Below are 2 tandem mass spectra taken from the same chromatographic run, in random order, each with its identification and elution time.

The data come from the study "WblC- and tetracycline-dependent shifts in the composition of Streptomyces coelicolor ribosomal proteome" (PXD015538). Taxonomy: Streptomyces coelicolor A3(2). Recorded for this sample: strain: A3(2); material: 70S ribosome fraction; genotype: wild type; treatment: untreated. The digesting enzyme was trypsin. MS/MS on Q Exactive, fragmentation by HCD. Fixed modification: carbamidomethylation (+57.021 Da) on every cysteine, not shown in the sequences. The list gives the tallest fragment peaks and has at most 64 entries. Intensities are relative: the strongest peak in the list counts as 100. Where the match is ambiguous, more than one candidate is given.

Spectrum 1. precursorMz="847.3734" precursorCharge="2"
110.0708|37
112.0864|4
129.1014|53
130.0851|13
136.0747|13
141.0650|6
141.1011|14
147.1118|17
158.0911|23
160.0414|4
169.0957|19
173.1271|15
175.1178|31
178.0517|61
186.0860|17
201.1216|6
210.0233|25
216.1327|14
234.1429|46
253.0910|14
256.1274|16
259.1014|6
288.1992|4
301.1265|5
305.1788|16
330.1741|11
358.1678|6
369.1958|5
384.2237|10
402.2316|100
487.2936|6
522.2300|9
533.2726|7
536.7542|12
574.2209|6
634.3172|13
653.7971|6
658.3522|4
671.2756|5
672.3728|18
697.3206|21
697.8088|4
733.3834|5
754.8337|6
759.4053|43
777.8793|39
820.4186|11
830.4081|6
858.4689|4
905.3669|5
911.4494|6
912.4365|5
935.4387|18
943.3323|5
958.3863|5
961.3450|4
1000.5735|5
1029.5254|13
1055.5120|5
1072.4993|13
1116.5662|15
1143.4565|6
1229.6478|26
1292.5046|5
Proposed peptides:
#1 NAN[Deamidated]SAYHDSVTMPASK [0.98]
Ions assigned:
ion	m/z
H immonium	110.0708
y1-H2O+	129.1014
y1-NH3+	130.0851
Y immonium	136.0747
internal PA-CO	141.1011
y1+	147.1118
a2+	158.0911
internal PA	169.0957
internal VT-CO	173.1271
b2+	186.0860
internal VT	201.1216
y2-H2O+	216.1327
y2+	234.1429
internal HD	253.0910
internal PAS	256.1274
internal YH	301.1265
y3+	305.1788
y4-H2O+	384.2237
y4+	402.2316
y5+	533.2726
y10++	536.7542
y6+	634.3172
y12++	653.7971
y13++	697.3206
y7+	733.3834
y14++	754.8337
y8+	820.4186
y9+	935.4387
b9-H2O+	943.3323
b9+	961.3450
y10+	1072.4993
b11-H2O+	1143.4565
b12+	1292.5046
RT: 17.3 min

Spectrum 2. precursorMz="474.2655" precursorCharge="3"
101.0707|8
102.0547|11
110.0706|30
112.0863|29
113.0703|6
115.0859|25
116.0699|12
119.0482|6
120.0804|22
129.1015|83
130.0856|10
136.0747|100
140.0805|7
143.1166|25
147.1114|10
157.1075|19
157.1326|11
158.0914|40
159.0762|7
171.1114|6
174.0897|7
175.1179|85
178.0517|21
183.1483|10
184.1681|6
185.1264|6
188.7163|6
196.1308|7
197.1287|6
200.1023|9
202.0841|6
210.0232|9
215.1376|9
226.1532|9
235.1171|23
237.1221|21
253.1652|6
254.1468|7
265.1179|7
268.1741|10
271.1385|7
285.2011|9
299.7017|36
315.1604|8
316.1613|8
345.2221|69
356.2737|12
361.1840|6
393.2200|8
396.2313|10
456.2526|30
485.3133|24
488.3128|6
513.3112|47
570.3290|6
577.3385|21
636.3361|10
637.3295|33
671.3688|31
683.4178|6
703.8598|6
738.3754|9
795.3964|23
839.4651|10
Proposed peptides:
#1 RKVEIGTYQ[Deamidated]GLR [0.95]
Ions assigned:
ion	m/z
E immonium	102.0547
R-NH3 immonium	112.0863
Y immonium	136.0747
y1-H2O+	157.1075
y1-NH3+	158.0914
y1+	175.1179
b2-NH3+	268.1741
b2+	285.2011
y3+	345.2221
a3+	356.2737
y4-H2O+	456.2526
a4+	485.3133
b4+	513.3112
y5+	637.3295
b6+	683.4178
y6+	738.3754
y7+	795.3964
RT: 25.4 min